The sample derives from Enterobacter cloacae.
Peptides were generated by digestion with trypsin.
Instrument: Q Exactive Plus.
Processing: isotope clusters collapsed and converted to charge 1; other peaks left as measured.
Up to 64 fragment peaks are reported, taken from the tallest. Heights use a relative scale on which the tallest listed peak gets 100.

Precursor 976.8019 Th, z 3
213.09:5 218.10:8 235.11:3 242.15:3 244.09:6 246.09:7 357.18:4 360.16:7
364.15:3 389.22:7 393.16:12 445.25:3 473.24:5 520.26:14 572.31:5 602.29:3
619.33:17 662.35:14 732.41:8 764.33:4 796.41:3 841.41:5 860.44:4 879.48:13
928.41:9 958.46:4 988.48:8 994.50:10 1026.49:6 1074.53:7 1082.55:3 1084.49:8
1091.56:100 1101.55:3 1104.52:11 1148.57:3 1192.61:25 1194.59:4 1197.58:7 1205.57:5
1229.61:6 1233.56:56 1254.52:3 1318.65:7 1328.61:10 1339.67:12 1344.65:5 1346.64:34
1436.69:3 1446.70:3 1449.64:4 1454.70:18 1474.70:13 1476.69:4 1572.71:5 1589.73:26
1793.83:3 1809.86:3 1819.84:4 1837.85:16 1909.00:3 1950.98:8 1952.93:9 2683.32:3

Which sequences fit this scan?
NMFIRPTDEELQDFTPDFIVMNGAK
Probability correct: 0.99

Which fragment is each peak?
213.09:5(int. PD) 218.10:8(a2) 235.11:3(none) 242.15:3(int. LQ) 244.09:6(int. QD) 246.09:7(b2) 357.18:4(int. LQD) 360.16:7(int. PDF)
364.15:3(int. DFT) 389.22:7(y4) 393.16:12(b3) 445.25:3(none) 473.24:5(int. PDFI) 520.26:14(y5) 572.31:5(int. PDFIV) 602.29:3(none)
619.33:17(y6) 662.35:14(b5) 732.41:8(y7) 764.33:4(none) 796.41:3(none) 841.41:5(none) 860.44:4(b7) 879.48:13(y8)
928.41:9(none) 958.46:4(none) 988.48:8(none) 994.50:10(y9) 1026.49:6(none) 1074.53:7(y10-NH3) 1082.55:3(none) 1084.49:8(none)
1091.56:100(y10) 1101.55:3(none) 1104.52:11(b9) 1148.57:3(none) 1192.61:25(y11) 1194.59:4(none) 1197.58:7(none) 1205.57:5(a10)
1229.61:6(none) 1233.56:56(b10) 1254.52:3(none) 1318.65:7(a11) 1328.61:10(none) 1339.67:12(y12) 1344.65:5(none) 1346.64:34(b11)
1436.69:3(y13-H2O) 1446.70:3(none) 1449.64:4(none) 1454.70:18(y13) 1474.70:13(b12) 1476.69:4(none) 1572.71:5(b13-NH3) 1589.73:26(b13)
1793.83:3(none) 1809.86:3(a15) 1819.84:4(b15-H2O) 1837.85:16(b15) 1909.00:3(none) 1950.98:8(none) 1952.93:9(none) 2683.32:3(y23)